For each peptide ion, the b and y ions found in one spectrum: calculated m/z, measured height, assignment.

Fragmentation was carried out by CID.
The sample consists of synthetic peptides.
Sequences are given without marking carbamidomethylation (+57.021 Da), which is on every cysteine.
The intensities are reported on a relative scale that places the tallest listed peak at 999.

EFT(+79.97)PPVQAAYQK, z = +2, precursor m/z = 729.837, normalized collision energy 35
> 275.171   70 = y2
> 277.118   20 = b2
> 404.222   10 = y7^2
> 438.235   270 = y3
> 452.748   70 = y8^2
> 458.132   140 = b3
> 501.274   999 = y9^2
> 509.272   210 = y4
> 555.185   10 = b4
> 580.309   330 = y5
> 591.781   80 = y10^2
> 652.238   20 = b5
> 665.316   40 = y11^2
> 708.367   320 = y6
> 751.306   30 = b6
> 807.436   40 = y7
> 879.365   70 = b7
> 904.489   90 = y8
> 1001.541   320 = y9
> 1021.439   20 = b9
> 1182.555   20 = y10
> 1184.502   10 = b10
> 1312.561   30 = b11

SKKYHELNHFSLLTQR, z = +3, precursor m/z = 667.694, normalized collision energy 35
> 216.134   90 = b2
> 303.178   20 = y2
> 344.229   50 = b3
> 387.201   20 = b6^2
> 404.225   210 = y3
> 432.751   20 = y7^2
> 443.743   30 = b7^2
> 501.280   190 = y8^2
> 507.293   70 = b4
> 517.309   220 = y4
> 558.301   90 = y9^2
> 569.294   509 = b9^2
> 614.844   80 = y10^2
> 630.393   260 = y5
> 642.828   829 = b10^2
> 644.352   220 = b5
> 679.365   70 = y11^2
> 686.344   140 = b11^2
> 717.425   809 = y6
> 742.886   100 = b12^2
> 747.894   460 = y12^2
> 773.394   100 = b6
> 799.428   200 = b13^2
> 829.426   769 = y13^2
> 849.952   30 = b14^2
> 864.494   460 = y7
> 886.478   130 = b7
> 893.473   999 = y14^2
> 913.981   60 = b15^2
> 1000.521   80 = b8
> 1001.553   110 = y8
> 1115.596   50 = y9
> 1137.580   20 = b9
> 1228.680   20 = y10

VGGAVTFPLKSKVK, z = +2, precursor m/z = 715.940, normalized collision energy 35
> 246.181   80 = y2
> 285.156   200 = b4
> 374.276   80 = y3
> 384.224   80 = b5
> 400.274   40 = y7^2
> 461.308   160 = y4
> 485.272   80 = b6
> 485.790   80 = b10^2
> 524.332   120 = y9^2
> 529.306   120 = b11^2
> 573.866   200 = y10^2
> 589.403   120 = y5
> 593.353   200 = b12^2
> 609.384   160 = y11^2
> 632.340   200 = b7
> 637.895   280 = y12^2
> 642.887   759 = b13^2
> 666.406   480 = y13^2
> 702.487   160 = y6
> 799.540   999 = y7
> 842.477   80 = b9
> 946.608   559 = y8
> 970.572   80 = b10
> 1047.656   999 = y9
> 1057.604   80 = b11
> 1146.724   240 = y10
> 1185.699   280 = b12
> 1284.767   280 = b13